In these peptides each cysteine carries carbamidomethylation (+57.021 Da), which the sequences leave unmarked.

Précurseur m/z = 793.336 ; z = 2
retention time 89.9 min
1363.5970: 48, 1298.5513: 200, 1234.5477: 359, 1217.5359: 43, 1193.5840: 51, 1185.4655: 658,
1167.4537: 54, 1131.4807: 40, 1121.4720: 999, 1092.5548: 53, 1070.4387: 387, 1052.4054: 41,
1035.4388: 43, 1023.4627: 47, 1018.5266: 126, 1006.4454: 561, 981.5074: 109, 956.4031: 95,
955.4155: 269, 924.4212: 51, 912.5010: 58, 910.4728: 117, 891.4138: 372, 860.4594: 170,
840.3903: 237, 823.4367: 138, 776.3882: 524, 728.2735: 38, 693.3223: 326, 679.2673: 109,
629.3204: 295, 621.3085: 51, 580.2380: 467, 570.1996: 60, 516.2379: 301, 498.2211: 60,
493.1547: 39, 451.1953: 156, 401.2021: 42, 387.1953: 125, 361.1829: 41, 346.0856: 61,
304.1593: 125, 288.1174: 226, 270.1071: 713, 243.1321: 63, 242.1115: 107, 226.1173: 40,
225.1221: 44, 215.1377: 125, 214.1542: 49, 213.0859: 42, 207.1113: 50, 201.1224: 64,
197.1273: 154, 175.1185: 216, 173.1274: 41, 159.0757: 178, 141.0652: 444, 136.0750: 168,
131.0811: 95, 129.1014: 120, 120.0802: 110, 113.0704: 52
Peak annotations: y1 +R at 175.12 | y2 +E at 304.16 | y3 +M(ox) at 451.20 | y4 +E at 580.24 | y5 +I at 693.32 | y6 +F at 840.39 | y7 +D at 955.42 | y8 +D at 1070.44 | y9 +D at 1185.47 | y10 +L at 1298.55 | b2 +GT at 159.08 | b3 +E at 288.12 | b4 +L at 401.20 | y3-CH4SO at 387.20 | y4-CH4SO at 516.24 | y5-CH4SO at 629.32 | y6-CH4SO at 776.39 | y7-CH4SO at 891.41 | y8-CH4SO at 1006.45 | y9-CH4SO at 1121.47 | y9-H2O at 1167.45 | y10-CH4SO at 1234.55 | y11-CH4SO at 1363.60 | b2-H2O at 141.07 | b3-H2O at 270.11 | b5-H2O at 498.22 | b7-H2O at 728.27 | a2 at 131.08 | int EL-CO at 215.14 | int EL-H2O at 225.12 | int EL at 243.13 | int DDD at 346.09 | int DDDF at 493.15 | immonium F at 120.08
Best candidate: GTELDDDFIEM(ox)ER
Chance of being right: 0.99
Could also be: none close
Modified residues: oxidation on M11
Elemental formula: C65H100N16O28S
Calculated mass: 1584.6614 Da

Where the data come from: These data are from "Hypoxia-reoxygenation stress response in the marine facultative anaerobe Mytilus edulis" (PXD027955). Sample origin: Mytilus edulis. The sample: material: digestive gland mitochondria; extract: phosphoprotein enrichment; treatment: hypoxia-reoxygenation (10 min anoxia, 15 min reoxygenation). Digestion protease: trypsin. The instrument in this experiment was Q Exactive.